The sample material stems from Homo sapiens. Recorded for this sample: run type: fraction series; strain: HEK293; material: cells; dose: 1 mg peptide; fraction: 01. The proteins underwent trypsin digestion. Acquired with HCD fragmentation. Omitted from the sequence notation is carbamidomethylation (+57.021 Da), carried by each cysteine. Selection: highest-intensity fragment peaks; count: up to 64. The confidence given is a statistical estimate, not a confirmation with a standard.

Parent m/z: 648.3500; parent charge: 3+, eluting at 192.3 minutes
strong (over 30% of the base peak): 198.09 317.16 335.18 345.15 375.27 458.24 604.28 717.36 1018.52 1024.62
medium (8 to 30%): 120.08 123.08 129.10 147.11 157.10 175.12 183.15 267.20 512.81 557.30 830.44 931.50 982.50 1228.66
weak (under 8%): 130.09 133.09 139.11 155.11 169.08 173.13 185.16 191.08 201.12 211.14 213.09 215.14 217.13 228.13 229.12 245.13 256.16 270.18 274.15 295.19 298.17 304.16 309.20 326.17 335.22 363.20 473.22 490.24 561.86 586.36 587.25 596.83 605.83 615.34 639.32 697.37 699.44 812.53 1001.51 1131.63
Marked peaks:
| m/z | ion |
|---|---|
| 175.12 | y1 |
| 304.16 | y2 |
| 490.24 | y3 |
| 604.28 | y4 |
| 717.36 | y5 |
| 830.44 | y6 |
| 931.50 | y7 |
| 1018.52 | y8 |
| 1131.63 | y9 |
| 1228.66 | y10 |
| 198.09 | b2 |
| 345.15 | b3 |
| 458.24 | b4 |
| 557.30 | b5 |
| 473.22 | y3-NH3 |
| 587.25 | y4-NH3 |
| 1001.51 | y8-NH3 |
| 605.83 | y10-H2O²⁺ |
| 697.37 | b7-H2O |
| 317.16 | a3 |
| 173.13 | internal-LS-CO |
| 183.15 | internal-PL-CO |
| 201.12 | internal-LS |
| 211.14 | internal-PL |
| 215.14 | internal-TI |
| 217.13 | internal-PF-CO |
| 228.13 | internal-IN |
| 245.13 | internal-PF |
| 298.17 | internal-PLS |
| 615.34 | internal-PFLVSA |
| 120.08 | imm(F) |
Possible sequences:
  (+43.01)-GPFLVSAPLSTIINWER (0.99)
Calculated monoisotopic mass: 1942.0312 Da | Matched intensity: 61% | Bonds covered: 14 of 16 | Measured neutral mass: 1942.028 Da | Order not shown by the fragments: G1-P2, S6-A7